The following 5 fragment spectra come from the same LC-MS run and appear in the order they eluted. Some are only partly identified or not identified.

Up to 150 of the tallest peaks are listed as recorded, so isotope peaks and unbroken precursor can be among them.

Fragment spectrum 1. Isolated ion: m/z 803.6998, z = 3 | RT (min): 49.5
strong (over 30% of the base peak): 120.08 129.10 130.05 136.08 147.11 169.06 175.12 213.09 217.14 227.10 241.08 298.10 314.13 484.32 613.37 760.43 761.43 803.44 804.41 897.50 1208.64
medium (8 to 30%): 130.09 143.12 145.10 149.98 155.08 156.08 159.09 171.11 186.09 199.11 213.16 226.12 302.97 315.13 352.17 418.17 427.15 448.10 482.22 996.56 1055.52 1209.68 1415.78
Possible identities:
1. QGEEEDEAPESPDVHFEPVIR (confidence 0.90)
Chemical formula: C103H153N27O40; Residues whose order the peaks leave open: Q1-G2, E4-S11, P12-D13, P18-I20
Assignments: 897.50 y7, 175.12 y1, 760.43 y6, 484.32 y4, 298.10 b3-NH3, 1208.64 y10, 213.09 int. PD, 613.37 y5, 120.08 imm. F, 314.13 int. PES, 227.10 int. PE, 169.06 b2-NH3, 761.43 y6 M+1, 315.13 b3, 427.15 b4-NH3, 186.09 b2, 996.56 y8, 213.16 int. VI, 199.11 int. PE-CO

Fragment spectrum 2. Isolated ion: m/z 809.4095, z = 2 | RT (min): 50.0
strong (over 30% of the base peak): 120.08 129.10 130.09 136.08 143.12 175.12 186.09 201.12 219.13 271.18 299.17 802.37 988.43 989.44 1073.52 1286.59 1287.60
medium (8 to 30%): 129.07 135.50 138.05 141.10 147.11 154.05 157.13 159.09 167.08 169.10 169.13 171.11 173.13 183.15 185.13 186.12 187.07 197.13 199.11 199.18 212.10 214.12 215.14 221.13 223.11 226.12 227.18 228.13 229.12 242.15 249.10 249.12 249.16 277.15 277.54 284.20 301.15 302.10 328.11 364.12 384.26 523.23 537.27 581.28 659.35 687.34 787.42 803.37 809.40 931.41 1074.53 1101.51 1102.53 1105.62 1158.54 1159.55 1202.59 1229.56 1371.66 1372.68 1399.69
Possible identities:
1. AGDRTSVDEGIGAGLLS (confidence 0.99)
Chemical formula: C66H112N20O27; Source protein: Hydrophobin (NFIA_099820, A1DBV6); Residues whose order the peaks leave open: A1-G2, D3-V7, L16-S17
Assignments: 988.43 b10, 802.37 b8, 1286.59 b14, 989.44 b10 M+1, 1287.60 b14 M+1, 219.13 y2, 1073.52 a11, 299.17 int. GIGA, 186.09 int. GAG, 201.12 y2-H2O, 1101.51 b11, 803.37 b8 M+1, 931.41 b9, 1074.53 a11 M+1, 242.15 int. IGA, 809.40 parent²⁺, 302.10 int. DEG, 1158.54 b12, 228.13 int. GIG, 687.34 b7, 129.07 b2, 1399.69 b15, 1159.55 b12 M+1, 284.20 int. GLL, 1229.56 b13

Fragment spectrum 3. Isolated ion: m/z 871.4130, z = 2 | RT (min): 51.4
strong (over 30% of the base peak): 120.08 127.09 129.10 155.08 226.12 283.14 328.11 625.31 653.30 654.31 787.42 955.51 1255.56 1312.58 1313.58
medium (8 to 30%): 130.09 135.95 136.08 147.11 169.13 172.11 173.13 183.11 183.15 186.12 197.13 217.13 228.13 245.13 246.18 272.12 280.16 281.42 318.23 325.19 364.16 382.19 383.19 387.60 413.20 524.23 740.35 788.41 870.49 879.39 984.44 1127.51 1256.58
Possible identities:
1. VGDPFHPETFQGPQVS (confidence 0.80)
2. none of these (confidence 0.20)
Assignments: 283.14 int. QGP, 653.30 b6, 129.10 a2, 625.31 a6, 1255.56 b11, 120.08 imm. F, 654.31 b6 M+1, 1312.58 b12, 1313.58 b12 M+1, 1127.51 b10, 272.12 b3, 325.19 int. PQV, 879.39 b8, 413.20 y4-NH3

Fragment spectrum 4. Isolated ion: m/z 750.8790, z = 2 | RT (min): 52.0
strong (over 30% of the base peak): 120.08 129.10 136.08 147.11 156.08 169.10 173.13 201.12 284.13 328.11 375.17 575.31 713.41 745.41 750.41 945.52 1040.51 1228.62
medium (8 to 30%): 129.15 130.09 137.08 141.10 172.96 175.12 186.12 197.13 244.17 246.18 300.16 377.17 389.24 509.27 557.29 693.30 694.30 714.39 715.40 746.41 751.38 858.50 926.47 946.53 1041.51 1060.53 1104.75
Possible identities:
1. ASNPADSLGLGELT[Formyl]K (confidence 0.85)
2. none of these (confidence 0.15)
Chemical formula: C63H105N17O25; Residues whose order the peaks leave open: A1-N3, P4-A5, G9-L10, G11-E12, L13-T14
Assignments: 129.10 y1-H2O, 147.11 y1, 745.41 y7, 575.31 y5, 284.13 int. PAD, 1228.62 y12, 945.52 y9, 1060.53 y10, 746.41 y7 M+1, 130.09 y1-NH3, 300.16 int. LGE, 389.24 y3, 858.50 y8, 926.47 b10, 557.29 y5-H2O

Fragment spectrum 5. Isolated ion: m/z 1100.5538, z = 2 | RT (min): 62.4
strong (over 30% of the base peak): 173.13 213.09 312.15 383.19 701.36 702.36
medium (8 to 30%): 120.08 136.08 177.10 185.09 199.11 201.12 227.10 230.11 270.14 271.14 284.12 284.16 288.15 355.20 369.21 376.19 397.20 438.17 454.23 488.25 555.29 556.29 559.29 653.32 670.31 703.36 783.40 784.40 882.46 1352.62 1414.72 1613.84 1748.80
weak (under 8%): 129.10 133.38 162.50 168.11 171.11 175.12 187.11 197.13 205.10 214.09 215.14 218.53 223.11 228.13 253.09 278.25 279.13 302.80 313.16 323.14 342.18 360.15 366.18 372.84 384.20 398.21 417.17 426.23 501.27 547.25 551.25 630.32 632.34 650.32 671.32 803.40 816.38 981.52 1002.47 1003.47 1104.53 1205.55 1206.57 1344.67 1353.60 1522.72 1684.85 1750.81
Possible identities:
1. GFPDVAAQATNFVVIDHGQTL (confidence 0.99)
Chemical formula: C99H150N26O31; Residues whose order the peaks leave open: G1-F2, P3-D4, A7-Q8, A9-F12, H17-L21
Assignments: 555.29 y5, 670.31 y6, 783.40 y7, 120.08 imm. F, 882.46 y8, 1414.72 y13, 177.10 a2, 556.29 y5 M+1, 784.40 y7 M+1, 1613.84 y15, 671.32 y6 M+1, 205.10 b2, 1684.85 y16, 981.52 y9, 417.17 b4, 215.14 y2-H2O

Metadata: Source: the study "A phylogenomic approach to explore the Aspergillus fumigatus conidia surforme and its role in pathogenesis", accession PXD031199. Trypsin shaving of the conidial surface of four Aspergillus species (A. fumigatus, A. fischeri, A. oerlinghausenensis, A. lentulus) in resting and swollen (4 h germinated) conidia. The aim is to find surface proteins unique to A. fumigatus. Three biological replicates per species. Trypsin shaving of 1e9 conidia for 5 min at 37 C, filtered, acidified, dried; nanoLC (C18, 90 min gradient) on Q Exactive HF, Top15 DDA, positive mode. Recorded for this sample: material: conidial surface peptides (trypsin shaving); medium: potato dextrose agar. Proteolytic enzyme: trypsin. The spectra were recorded on Q Exactive HF.